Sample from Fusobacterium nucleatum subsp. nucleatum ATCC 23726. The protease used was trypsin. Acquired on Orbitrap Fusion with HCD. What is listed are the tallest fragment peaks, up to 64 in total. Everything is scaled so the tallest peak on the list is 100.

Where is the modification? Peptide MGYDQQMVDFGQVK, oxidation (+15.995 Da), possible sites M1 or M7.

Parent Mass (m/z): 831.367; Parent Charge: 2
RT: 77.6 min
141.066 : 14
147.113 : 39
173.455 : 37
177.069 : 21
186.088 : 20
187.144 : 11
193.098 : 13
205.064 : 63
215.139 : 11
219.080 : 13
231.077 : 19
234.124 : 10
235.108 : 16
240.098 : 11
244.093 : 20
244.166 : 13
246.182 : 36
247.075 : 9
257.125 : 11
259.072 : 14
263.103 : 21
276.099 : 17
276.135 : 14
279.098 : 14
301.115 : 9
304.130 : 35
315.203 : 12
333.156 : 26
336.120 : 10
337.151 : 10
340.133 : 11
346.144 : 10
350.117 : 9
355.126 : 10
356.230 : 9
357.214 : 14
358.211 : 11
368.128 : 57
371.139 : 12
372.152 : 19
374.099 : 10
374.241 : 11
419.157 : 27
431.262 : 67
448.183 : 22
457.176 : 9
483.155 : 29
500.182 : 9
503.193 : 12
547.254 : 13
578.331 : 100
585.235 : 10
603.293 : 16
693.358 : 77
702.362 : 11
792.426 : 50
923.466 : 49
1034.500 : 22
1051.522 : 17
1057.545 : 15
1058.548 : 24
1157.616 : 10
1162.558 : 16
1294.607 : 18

M1 is the site: M[Oxidation]GYDQQMVDFGQVK. b2 at 205.064, b3 at 368.128 and y8 at 923.466 can be explained by M1 but not by M7.

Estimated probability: 99%
Peak identities:
141.066 → b2-CH4SO
147.113 → y1
177.069 → a2
186.088 → internal GQ
205.064 → b2
235.108 → internal DF-CO
244.093 → internal DQ
246.182 → y2
257.125 → internal QQ
263.103 → internal DF
279.098 → internal YD
304.130 → b3-CH4SO
333.156 → internal FGQ
336.120 → internal GYD
340.133 → a3
346.144 → internal MVD
350.117 → b3-H2O
356.230 → y3-H2O
357.214 → y3-NH3
368.128 → b3
372.152 → internal DQQ
374.241 → y3
419.157 → b4-CH4SO
431.262 → y4
448.183 → internal DFGQ
483.155 → b4
578.331 → y5
693.358 → y6
792.426 → y7
923.466 → y8
1034.500 → y9-NH3
1051.522 → y9
1162.558 → y10-NH3
1294.607 → y11
Likely also present: DANMAVGGAGIVGGMNPK, 2+, precursor 829.90. Ions: y2 244.166, b3 301.115, y3 358.211, b5 503.193, y6 603.293, y7 702.362, y12 1057.545